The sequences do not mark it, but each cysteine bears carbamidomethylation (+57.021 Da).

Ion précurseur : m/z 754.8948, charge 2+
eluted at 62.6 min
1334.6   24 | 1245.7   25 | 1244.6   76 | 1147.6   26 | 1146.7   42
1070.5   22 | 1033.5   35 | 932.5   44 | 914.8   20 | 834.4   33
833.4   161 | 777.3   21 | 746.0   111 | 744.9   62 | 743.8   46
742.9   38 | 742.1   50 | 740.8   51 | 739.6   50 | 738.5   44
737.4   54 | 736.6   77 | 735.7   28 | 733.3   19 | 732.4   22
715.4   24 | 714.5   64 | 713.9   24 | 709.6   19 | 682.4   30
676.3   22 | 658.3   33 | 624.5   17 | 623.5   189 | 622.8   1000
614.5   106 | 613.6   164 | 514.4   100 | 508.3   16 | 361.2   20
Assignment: TYPNTVLTVSHDR(+6) (0.95) / TYPNTVTLVSHDR(+6) (0.05)
The order of two neighbouring residues is in doubt.
Formula: C59[13C]6H103N19O22
Explained intensity: 57%
Backbone bonds with an ion: 4 of 12
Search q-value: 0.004
Protein: Protein GCN20 (GCN20, P43535)
Explained peaks (first sequence): y7 = 833.4, y8 +V = 932.5, y9 +T = 1033.5, y11 +PN = 1244.6, y11++ = 622.8, b6 = 676.3, y11-H2O++ = 613.6, b6-H2O = 658.3, precursor-H2O++ = 746.0, y7 isotope = 834.4, y11 isotope = 1245.7

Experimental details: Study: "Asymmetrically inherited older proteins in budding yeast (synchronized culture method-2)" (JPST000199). Sample origin: Saccharomyces cerevisiae. Experimental condition: run type: fraction series; material: mother cells; time: one synchronized cell cycle from virgin G1 cells; fraction: 15. The sample was digested using trypsin. Recorded on LTQ Orbitrap. Low-resolution MS/MS; allow 0.5 m/z on fragment masses.